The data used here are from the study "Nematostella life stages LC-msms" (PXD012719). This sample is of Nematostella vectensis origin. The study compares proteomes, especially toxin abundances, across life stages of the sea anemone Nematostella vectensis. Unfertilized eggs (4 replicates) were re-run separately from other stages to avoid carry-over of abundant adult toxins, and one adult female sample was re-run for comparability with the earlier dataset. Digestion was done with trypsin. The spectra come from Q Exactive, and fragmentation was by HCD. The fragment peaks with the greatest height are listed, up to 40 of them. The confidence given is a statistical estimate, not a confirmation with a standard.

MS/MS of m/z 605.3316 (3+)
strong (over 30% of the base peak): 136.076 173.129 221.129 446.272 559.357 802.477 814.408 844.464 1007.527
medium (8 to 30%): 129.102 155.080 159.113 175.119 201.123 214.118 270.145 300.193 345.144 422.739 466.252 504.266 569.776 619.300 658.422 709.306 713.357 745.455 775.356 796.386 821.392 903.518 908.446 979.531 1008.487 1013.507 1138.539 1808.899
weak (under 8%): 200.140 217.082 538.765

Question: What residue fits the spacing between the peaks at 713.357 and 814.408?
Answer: Gap 101.051: threonine (T), residue mass 101.048.

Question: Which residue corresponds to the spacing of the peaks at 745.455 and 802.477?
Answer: Gap: 57.022 | Match: glycine (G) | Residue mass: 57.021

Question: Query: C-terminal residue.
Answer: Arginine, i.e. R.

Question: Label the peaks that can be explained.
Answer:
internal TV-CO 173.129
y1 175.119
internal TV 201.123
b2 214.118
internal DT 217.082
internal SVI 300.193
y4 446.272
y5 559.357
b11-H2O²⁺ 569.776
y6 658.422
b6 713.357
y7 745.455
b7-H2O 796.386
y8 802.477
b7 814.408
y9 903.518
b11-H2O 1138.539

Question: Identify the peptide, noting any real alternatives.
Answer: VNVREDTPTGSVIATVR
Est. probability: 0.99
Runners-up: none

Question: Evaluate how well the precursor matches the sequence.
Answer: Using the theoretical m/z of 605.3304, one obtains an error of +2.0 ppm.

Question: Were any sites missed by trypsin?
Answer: Yes, 1: after R4.

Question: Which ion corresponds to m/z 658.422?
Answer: Ion: y6. m/z: 658.422. Corresponds to the last 6 residues (VIATVR), charge 1+.